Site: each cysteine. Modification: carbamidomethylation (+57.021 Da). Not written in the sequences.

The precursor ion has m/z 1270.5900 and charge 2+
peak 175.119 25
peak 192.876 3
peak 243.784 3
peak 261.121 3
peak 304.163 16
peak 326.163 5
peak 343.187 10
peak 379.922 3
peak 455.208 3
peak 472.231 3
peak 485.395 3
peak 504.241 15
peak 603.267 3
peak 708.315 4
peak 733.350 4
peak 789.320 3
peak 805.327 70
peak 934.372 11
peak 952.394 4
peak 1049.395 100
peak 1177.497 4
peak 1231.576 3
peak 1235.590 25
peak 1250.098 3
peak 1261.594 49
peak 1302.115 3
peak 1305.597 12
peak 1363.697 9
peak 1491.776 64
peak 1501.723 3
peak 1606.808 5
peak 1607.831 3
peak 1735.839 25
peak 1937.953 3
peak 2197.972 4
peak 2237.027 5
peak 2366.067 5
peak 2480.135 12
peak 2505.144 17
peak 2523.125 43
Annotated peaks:
175.119  y1 +R
304.163  y2 +E
504.241  y4 +AE
1235.590  y10
1363.697  y11 +K
1491.776  y12 +K
1606.808  y13 +D
1735.839  y14 +E
2197.972  y18
343.187  b2 +WR
472.231  b3 +E
603.267  b4 +M
805.327  b6 +SD
934.372  b7 +E
1049.395  b8 +D
1177.497  b9 +K
1305.597  b10 +K
2237.027  b18
2366.067  b19 +E
326.163  b2-NH3
455.208  b3-NH3
1261.594  precursor-H2O²⁺
261.121  internal PY
Ranking: {"WREMSDEDKKPYTIQEAEER": "99%"}
Chemical formula: C108H166N30O39S
Calculated mass: 2539.1649 Da
Share of listed intensity explained: 80%
Backbone bonds with an ion: 11 of 19
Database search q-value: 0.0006
Protein match: HMG box domain-containing protein (NEMVEDRAFT_v1g185184, A7S3C7)
Organism: Nematostella vectensis
Neutral mass: 2539.165 Da
Order not shown by the fragments: W1-R2, S5-D6, P11-E16, A17-E18

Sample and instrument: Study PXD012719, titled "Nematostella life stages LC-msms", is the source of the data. This one is from Nematostella vectensis. The protease used was trypsin. Spectrometer: Q Exactive. Multiply charged fragments may be listed at their singly charged m/z, since the data were charge-deconvoluted.